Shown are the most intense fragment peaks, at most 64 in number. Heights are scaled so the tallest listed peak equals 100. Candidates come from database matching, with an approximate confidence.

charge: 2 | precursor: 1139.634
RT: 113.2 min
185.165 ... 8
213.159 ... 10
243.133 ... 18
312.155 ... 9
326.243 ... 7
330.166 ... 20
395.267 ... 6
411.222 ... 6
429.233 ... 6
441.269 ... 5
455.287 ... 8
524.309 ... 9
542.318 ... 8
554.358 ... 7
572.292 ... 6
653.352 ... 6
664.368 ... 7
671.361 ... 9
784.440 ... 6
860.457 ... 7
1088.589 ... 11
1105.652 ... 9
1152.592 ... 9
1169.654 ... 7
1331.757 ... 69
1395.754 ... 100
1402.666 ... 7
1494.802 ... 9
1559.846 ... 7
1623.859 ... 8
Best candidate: VILESIEVPEPVIQLM(+15.99)VEPK
Assignment confidence: fairly confident, 90%
Mods: oxidation on M16
Elemental formula: C104H176N22O32S
Monoisotopic mass: 2277.2542 Da
Share of listed intensity explained: 81%
Organism: Streptococcus mutans
Measured neutral mass: 2277.253 Da
Peaks accounted for:
185.165 ... 8 a_2
213.159 ... 10 b_2
243.133 ... 18 LE internal
312.155 ... 9 LES-H2O internal
326.243 ... 7 b_3
330.166 ... 20 LES internal
395.267 ... 6 ?
411.222 ... 6 ?
429.233 ... 6 SIEV internal
441.269 ... 5 ?
455.287 ... 8 b_4
524.309 ... 9 b_5-H2O
542.318 ... 8 b_5
554.358 ... 7 ?
572.292 ... 6 ?
653.352 ... 6 ?
664.368 ... 7 PEPVIQ internal
671.361 ... 9 ?
784.440 ... 6 b_7
860.457 ... 7 y_7
1088.589 ... 11 ?
1105.652 ... 9 y_10-CH4SO
1152.592 ... 9 ?
1169.654 ... 7 y_10
1331.757 ... 69 y_12-CH4SO
1395.754 ... 100 y_12
1402.666 ... 7 ?
1494.802 ... 9 y_13
1559.846 ... 7 ?
1623.859 ... 8 y_14

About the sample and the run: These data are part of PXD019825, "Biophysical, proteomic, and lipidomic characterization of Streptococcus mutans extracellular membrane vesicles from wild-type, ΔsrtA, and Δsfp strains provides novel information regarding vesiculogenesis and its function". Derived from Streptococcus mutans serotype C. The sample: material: cytoplasmic membrane; medium: Terleckyj defined medium; genotype: sfp deletion. The digesting enzyme was trypsin. These spectra were measured on Q Exactive HF.